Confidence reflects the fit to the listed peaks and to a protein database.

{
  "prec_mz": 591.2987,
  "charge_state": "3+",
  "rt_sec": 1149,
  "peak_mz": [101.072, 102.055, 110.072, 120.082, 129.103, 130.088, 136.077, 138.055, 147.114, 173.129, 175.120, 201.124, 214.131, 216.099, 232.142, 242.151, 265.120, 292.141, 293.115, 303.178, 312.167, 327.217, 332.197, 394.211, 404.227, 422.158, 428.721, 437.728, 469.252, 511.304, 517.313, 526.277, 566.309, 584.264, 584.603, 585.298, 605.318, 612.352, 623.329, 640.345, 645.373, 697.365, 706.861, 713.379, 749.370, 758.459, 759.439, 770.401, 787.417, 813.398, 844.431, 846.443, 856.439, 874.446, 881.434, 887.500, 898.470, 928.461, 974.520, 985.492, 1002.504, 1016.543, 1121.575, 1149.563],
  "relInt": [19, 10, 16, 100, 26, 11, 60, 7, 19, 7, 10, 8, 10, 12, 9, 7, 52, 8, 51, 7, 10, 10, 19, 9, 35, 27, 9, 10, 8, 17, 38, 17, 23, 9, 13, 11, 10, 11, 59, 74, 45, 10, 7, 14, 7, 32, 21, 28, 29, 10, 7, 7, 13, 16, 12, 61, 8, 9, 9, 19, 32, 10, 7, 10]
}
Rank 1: GRLPSEFSQFPH(+57.02)GQK
Match confidence: likely
Assigned peaks: 147.114 -> y1, 332.197 -> y3, 526.277 -> y4, 623.329 -> y5, 312.167 -> y5++, 770.401 -> y6, 898.470 -> y7, 985.492 -> y8, 214.131 -> b2, 327.217 -> b3, 511.304 -> b5, 640.345 -> b6, 787.417 -> b7, 394.211 -> b7++, 874.446 -> b8, 437.728 -> b8++, 1002.504 -> b9, 1149.563 -> b10, 749.370 -> b13++, 813.398 -> b14++, 129.103 -> y1-H2O, 130.088 -> y1-NH3, 881.434 -> y7-NH3, 856.439 -> b8-H2O, 428.721 -> b8-H2O++, 612.352 -> a6, 1121.575 -> a10, 585.298 -> prec-H2O+++, 216.099 -> internal SQ, 292.141 -> internal PH(+57.02), 101.072 -> immonium Q, 102.055 -> immonium E, 110.072 -> immonium H, 120.082 -> immonium F

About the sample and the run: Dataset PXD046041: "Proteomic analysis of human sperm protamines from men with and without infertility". Biological source: Homo sapiens. Sample conditions: material: sperm; extract: acid-extracted protamines, gel bands of protamine 1 and 2. Enzyme used for proteolysis: trypsin. Instrument = Orbitrap Fusion Lumos.